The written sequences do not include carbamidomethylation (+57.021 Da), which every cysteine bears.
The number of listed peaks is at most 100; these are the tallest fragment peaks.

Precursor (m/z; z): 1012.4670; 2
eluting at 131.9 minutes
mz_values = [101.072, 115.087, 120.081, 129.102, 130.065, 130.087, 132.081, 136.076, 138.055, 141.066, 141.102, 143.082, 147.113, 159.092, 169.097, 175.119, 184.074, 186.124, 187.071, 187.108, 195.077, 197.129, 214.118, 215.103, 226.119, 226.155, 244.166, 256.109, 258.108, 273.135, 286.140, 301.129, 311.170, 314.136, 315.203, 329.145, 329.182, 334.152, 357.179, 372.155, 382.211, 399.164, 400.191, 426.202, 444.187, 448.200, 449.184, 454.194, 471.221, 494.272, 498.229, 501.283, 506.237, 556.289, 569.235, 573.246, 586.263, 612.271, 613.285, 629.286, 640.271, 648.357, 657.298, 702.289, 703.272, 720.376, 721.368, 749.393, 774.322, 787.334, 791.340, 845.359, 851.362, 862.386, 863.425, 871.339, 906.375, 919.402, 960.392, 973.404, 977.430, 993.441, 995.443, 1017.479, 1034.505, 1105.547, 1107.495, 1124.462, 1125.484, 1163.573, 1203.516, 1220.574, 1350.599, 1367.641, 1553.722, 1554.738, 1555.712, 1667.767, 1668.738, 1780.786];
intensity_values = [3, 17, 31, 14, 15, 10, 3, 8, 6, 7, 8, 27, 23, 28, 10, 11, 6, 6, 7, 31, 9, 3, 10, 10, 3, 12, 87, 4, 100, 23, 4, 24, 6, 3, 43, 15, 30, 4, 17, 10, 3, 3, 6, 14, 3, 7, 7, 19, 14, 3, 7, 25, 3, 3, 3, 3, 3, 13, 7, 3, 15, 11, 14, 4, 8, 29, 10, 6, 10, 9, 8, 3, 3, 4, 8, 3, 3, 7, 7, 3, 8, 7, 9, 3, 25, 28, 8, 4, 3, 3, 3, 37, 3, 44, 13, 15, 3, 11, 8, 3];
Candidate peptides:
* AADVNWFDAGNNTFWAPK - 99%
Matched intensity: 73% | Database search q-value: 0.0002 | Residues the ladder does not order: G10-N12
Labelled peaks:
mz,ion
258.108,b3
244.166,y2
1367.641,y12
315.203,y3
1220.574,y11
187.108,int(DV-CO)
120.081,Imm-F
329.182,a4
159.092,Imm-W
1105.547,y10
143.082,b2
1034.505,y9
501.283,y4
301.129,int(NW)
273.135,int(NW-CO)
147.113,y1
454.194,b5-NH3
357.179,b4
115.087,a2
640.271,b6-NH3
329.145,int(DVN)
1554.738,y13 isotope
471.221,b5
657.298,b6
129.102,y1-H2O
1553.722,y13
226.155,y2-H2O
648.357,y5
1667.767,y14
214.118,int(VN)
215.103,int(DV)
130.087,y1-NH3
169.097,int(AP)
787.334,b7-NH3
141.102,int(AP-CO)
448.200,int(NWF)
187.071,int(AD)
919.402,b8
449.184,int(WFD)
749.393,y6
186.124,int(VN-CO)
286.140,int(ADV)
1017.479,y9-NH3
506.237,int(TFWA)
1350.599,y12-NH3
973.404,b9-NH3
1780.786,b16

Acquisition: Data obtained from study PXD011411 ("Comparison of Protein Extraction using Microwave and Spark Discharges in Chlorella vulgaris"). In terms of species, the sample is from Chlorella vulgaris. Recorded for this sample: material: whole cells; treatment: spark discharge; extract: pellet; time: directly processed. Digestion protease: trypsin. Spectra were recorded on Q Exactive using HCD fragmentation.